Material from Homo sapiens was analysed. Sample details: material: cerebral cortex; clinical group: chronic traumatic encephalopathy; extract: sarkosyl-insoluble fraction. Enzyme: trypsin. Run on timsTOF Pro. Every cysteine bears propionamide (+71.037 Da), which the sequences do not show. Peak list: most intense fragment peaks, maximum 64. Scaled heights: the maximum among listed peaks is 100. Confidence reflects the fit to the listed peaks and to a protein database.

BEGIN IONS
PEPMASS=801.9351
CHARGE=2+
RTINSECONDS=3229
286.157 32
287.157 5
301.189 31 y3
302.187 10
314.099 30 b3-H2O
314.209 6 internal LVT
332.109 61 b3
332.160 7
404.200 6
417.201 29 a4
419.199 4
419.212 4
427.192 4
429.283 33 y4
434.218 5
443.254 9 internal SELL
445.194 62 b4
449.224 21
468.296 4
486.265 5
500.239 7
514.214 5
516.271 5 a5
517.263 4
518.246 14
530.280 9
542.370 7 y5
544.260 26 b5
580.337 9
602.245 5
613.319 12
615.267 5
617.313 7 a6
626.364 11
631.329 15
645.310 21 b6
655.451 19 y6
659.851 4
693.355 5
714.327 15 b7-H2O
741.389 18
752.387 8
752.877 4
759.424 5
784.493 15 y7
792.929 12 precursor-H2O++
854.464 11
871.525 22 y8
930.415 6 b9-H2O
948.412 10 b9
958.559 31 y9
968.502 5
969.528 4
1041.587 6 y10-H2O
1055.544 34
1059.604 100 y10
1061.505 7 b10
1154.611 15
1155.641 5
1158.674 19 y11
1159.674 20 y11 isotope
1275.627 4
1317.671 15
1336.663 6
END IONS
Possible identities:
* DTDLVTSSELLKPGK | secure
Modified residues: none
Chemical formula: C69H119N17O26
Precursor error: +2.8 ppm
Share of listed intensity explained: 64%
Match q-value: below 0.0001
Residues whose order the peaks leave open: D1-D3, P13-K15
Likely also present: VWYVSNIDGTHIAK [z=2] - b2 286.157, y4 468.296, y6 626.364, y7 741.389, y10 1055.544, y11 1154.611